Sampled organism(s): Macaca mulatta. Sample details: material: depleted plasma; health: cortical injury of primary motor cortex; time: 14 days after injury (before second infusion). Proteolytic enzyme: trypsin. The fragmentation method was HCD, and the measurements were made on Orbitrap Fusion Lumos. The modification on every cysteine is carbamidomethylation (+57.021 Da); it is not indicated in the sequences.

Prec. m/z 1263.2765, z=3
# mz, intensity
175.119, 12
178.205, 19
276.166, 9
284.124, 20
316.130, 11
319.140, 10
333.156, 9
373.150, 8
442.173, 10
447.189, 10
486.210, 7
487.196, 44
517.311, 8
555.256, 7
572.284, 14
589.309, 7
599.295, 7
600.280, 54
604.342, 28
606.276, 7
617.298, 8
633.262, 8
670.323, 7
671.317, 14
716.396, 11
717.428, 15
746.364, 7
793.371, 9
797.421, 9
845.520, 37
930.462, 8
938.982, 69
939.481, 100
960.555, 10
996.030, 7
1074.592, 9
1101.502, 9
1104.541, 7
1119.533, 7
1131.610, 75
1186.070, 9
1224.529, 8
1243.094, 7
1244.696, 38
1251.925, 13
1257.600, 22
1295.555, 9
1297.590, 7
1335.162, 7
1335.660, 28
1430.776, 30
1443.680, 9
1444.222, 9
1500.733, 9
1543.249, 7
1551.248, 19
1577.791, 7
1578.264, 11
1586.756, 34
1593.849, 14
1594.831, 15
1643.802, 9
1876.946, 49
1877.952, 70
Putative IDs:
1. QGFGNIATNTDGKNYCGLPGEYWLGNDKISQLTR, 90%
Chemical formula: C165H251N47O54S; Monoisotopic mass: 3786.8060 Da; Explained intensity: 72%; Backbone bonds with an ion: 16 of 33; Measured neutral mass: 3786.808 Da; Order not shown by the fragments: Q1-F3, G4-I6, A7-D11, G12-L18, P19-E21, Q31-L32
Ions assigned: 939.481: y16++ 13C, 1131.610: y10, 1877.952: y16 13C, 938.982: y16++, 600.280: b6-NH3, 1876.946: y16, 487.196: b5-NH3, 1244.696: y11, 845.520: y7, 1430.776: y12, 604.342: y5, 1257.600: parent-NH3+++, 284.124: int(PGE), 717.428: y6, 671.317: b7-NH3, 1593.849: y13, 175.119: y1, 316.130: b3-NH3, 960.555: y8, 319.140: int(FGN), 447.189: int(PGEY), 333.156: b3, 1074.592: y9, 276.166: y2, 1101.502: b11-H2O, 797.421: y13++, 930.462: y16-NH3++, 373.150: b4-NH3, 617.298: b6, 517.311: y4, 599.295: b6-H2O, 589.309: a6, 486.210: b5-H2O, 1335.162: y23++